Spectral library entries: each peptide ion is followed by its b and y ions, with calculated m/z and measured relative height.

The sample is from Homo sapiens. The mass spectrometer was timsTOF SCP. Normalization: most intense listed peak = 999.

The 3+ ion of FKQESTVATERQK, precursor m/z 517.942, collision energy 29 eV
	416.238 ... 453 (y7++)
	533.272 ... 661 (b4+)
	560.315 ... 692 (y4+)
	620.304 ... 999 (b5+)
	661.363 ... 761 (y5+)
	702.876 ... 784 (y12++)
	721.352 ... 515 (b6+)
	732.400 ... 269 (y6+)
	831.468 ... 546 (y7+)

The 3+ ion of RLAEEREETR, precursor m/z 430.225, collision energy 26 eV
	276.167 ... 680 (y2+)
	410.201 ... 999 (y6++)
	442.733 ... 927 (b7++)
	507.254 ... 203 (b8++)
	510.241 ... 905 (y8++)
	534.252 ... 311 (y4+)
	566.783 ... 420 (y9++)
	599.315 ... 528 (b5+)

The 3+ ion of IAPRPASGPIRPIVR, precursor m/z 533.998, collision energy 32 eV
	320.716 ... 544 (y5++)
	375.716 ... 306 (b8++)
	424.243 ... 348 (b9++)
	425.785 ... 565 (y7++)
	438.282 ... 388 (b4+)
	484.324 ... 672 (y4+)
	497.811 ... 323 (y9++)
	533.330 ... 309 (y10++)
	535.335 ... 469 (b5+)
	558.835 ... 405 (b11++)
	581.856 ... 761 (y11++)
	606.372 ... 220 (b6+)
	607.362 ... 512 (b12++)
	640.425 ... 391 (y5+)
	663.904 ... 352 (b13++)
	693.404 ... 103 (b7+)
	708.433 ... 327 (y13++)
	713.438 ... 999 (b14++)
	743.952 ... 388 (y14++)
	750.426 ... 402 (b8+)
	753.509 ... 409 (y6+)
	960.562 ... 420 (b10+)

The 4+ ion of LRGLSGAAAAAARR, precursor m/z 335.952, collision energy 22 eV
	270.192 ... 308 (b2+)
	327.214 ... 368 (b3+)
	343.706 ... 571 (y7++)
	379.225 ... 379 (y8++)
	399.235 ... 34 (b9++)
	407.736 ... 999 (y9++)
	451.252 ... 259 (y10++)
	470.272 ... 533 (b11++)
	536.305 ... 447 (y12++)
	686.406 ... 244 (y7+)
	797.463 ... 225 (b9+)
	814.464 ... 440 (y9+)
	868.500 ... 270 (b10+)